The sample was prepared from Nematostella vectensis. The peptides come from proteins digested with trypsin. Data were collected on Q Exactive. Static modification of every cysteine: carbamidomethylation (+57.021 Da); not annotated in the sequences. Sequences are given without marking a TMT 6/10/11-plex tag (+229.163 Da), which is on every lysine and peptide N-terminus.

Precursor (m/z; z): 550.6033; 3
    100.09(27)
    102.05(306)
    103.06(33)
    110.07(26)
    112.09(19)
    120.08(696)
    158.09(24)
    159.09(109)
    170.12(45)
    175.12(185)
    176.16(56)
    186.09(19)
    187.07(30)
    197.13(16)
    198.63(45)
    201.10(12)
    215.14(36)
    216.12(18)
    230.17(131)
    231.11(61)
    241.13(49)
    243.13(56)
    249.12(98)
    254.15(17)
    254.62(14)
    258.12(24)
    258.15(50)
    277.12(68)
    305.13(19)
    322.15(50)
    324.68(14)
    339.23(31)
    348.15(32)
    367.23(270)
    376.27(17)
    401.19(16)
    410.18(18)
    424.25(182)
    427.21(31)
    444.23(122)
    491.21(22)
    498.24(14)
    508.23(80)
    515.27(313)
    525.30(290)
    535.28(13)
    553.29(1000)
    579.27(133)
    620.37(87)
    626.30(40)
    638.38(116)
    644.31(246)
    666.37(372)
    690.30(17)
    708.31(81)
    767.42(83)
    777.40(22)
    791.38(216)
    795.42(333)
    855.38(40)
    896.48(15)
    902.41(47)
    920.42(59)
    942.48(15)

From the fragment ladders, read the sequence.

A neutral mass of 1648.788 Da follows from the precursor at m/z 550.6033 with charge 3+.

y ions, from the C-terminus, starting at water plus a proton (19.018):
y1 175.12: +156.10 = R
y2 322.15: +147.03 = M(+15.99)
y3 508.23: +186.08 = W
y4 579.27: +71.04 = A
y5 708.31: +129.04 = E
y6 855.38: +147.07 = F
Beyond the last y ion, up to the whole peptide (MH+): 794.42 = a gap, not read here

Stepping through the b ions from the N-terminus, beginning from a proton (1.007):
b1 367.23: +366.22 = H with the terminal +229.16
b2 424.25: +57.02 = G
b3 553.29: +129.04 = E
b4 666.37: +113.08 = L/I
b5 795.42: +129.05 = E
b6 942.48: +147.06 = F

Calculated mass 1648.787 Da; matched peptide HGELEFEAWM(+15.99)R. The ladders do not distinguish L from I.

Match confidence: very strong, 99%
Matched peaks: {"immonium E": 102.05, "immonium H": 110.07, "immonium R-NH3": 112.09, "immonium F": 120.08, "y1-NH3": 158.09, "immonium W": 159.09, "y1": 175.12, "internal-GE": 187.07, "internal-EL-CO": 215.14, "cleaved tag": 230.17, "internal-EL": 243.13, "internal-EF-CO": 249.12, "y3^2+": 254.62, "internal-AW": 258.12, "y2-CH4SO": 258.15, "internal-EF": 277.12, "y2-NH3": 305.13, "y2": 322.15, "b4-H2O^2+": 324.68, "a1": 339.23, "internal-FEA": 348.15, "b1": 367.23, "b2": 424.25, "y3-CH4SO": 444.23, "y3-NH3": 491.21, "y3": 508.23, "y4-CH4SO": 515.27, "a3": 525.30, "b3-H2O": 535.28, "b3": 553.29, "y4": 579.27, "a4": 638.38, "y5-CH4SO": 644.31, "b4": 666.37, "y5-H2O": 690.30, "y5": 708.31, "a5": 767.42, "b5-H2O": 777.40, "y6-CH4SO": 791.38, "b5": 795.42, "y6": 855.38, "y7-CH4SO": 920.42, "b6": 942.48}